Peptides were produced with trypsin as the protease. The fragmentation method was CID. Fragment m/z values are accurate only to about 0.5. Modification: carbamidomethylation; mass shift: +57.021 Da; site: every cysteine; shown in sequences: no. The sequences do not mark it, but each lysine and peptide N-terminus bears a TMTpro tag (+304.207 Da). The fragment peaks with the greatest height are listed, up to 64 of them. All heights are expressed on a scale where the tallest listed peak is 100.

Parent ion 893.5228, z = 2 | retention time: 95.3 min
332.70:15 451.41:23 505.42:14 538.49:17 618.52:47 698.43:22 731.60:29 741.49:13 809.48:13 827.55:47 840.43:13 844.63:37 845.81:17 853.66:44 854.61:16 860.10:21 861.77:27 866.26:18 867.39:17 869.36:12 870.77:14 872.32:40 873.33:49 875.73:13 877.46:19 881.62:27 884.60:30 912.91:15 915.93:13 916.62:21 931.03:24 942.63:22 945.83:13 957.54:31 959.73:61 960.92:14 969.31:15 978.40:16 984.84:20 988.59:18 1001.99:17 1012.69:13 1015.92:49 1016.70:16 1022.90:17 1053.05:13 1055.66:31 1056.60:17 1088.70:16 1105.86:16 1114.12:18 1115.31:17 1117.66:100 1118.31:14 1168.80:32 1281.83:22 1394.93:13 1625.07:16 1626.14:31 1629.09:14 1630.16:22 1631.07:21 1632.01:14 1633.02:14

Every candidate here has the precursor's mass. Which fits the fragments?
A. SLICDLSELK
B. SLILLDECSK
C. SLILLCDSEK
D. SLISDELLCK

Candidate B. Matched fragment ions of the b and y series: 6 for A, 15 for B, 10 for C and 6 for D.

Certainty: 99%
Explained peaks: y1 at 451.41, b2 at 505.42, y2 at 538.49, b3 at 618.52, y3 at 698.43, b4 at 731.60, y4-H2O at 809.48, y4 at 827.55, b5 at 844.63, b5 isotope at 845.81, prec-H2O^2+ at 884.60, y5 at 942.63, b6 at 959.73, b6 isotope at 960.92, y6 at 1055.66, y6 isotope at 1056.60, b7 at 1088.70, y7 at 1168.80, y8 at 1281.83, y9 at 1394.93